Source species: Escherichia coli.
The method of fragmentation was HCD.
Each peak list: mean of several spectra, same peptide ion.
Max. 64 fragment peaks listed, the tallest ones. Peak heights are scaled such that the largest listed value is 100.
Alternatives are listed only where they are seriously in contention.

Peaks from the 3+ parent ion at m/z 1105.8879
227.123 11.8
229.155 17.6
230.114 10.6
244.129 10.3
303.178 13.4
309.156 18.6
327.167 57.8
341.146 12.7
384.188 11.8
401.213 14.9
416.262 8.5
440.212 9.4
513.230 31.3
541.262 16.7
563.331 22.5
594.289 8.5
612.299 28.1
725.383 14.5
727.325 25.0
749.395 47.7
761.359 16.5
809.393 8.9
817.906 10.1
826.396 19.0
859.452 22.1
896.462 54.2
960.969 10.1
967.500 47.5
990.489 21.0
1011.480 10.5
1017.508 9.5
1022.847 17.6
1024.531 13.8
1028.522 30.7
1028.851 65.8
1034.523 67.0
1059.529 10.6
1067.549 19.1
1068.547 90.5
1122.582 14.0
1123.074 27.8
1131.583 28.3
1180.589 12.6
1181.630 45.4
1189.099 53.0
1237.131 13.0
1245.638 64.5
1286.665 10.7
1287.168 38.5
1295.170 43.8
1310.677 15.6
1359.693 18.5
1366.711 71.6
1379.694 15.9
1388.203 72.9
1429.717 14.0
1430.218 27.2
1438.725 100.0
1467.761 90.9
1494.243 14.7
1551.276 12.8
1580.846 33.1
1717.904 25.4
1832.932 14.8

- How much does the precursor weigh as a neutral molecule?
  3314.642 Da, where the mass equals 3 times (m/z − 1.00728).

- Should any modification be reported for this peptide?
  No modification to report.

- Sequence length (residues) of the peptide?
  It has 30 residues.

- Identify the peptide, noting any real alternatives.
  1) VDPQTGEVIDQSTLDHLTGQLTAFGEFIQR (near certain)

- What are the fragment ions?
  230.11: int QT, 303.18: y(2), 309.16: int PQT-H2O, 327.17: int PQT, 341.15: int DPQ, 384.19: int PQTG, 416.26: y(3), 440.21: b(4), 513.23: int PQTGE, 541.26: b(5), 563.33: y(4), 612.30: int PQTGEV, 725.38: y(13)-H2O++, 727.33: b(7), 749.40: y(6), 826.40: b(8), 859.45: y(15)++, 896.46: y(7), 967.50: y(8), 1034.52: y(28)+++, 1067.55: y(19)++, 1068.55: y(9), 1122.58: y(20)-H2O++, 1123.07: y(20)-NH3++, 1131.58: y(20)++, 1180.59: y(21)-NH3++, 1181.63: y(10), 1189.10: y(21)++, 1237.13: y(22)-NH3++, 1245.64: y(22)++, 1286.67: y(23)-NH3++, 1295.17: y(23)++, 1359.69: y(24)++, 1366.71: y(12), 1379.69: y(25)-NH3++, 1388.20: y(25)++, 1429.72: y(26)-H2O++, 1430.22: y(26)-NH3++, 1438.73: y(26)++, 1467.76: y(13), 1494.24: y(27)-NH3++, 1551.28: y(28)++, 1580.85: y(14), 1717.90: y(15), 1832.93: y(16)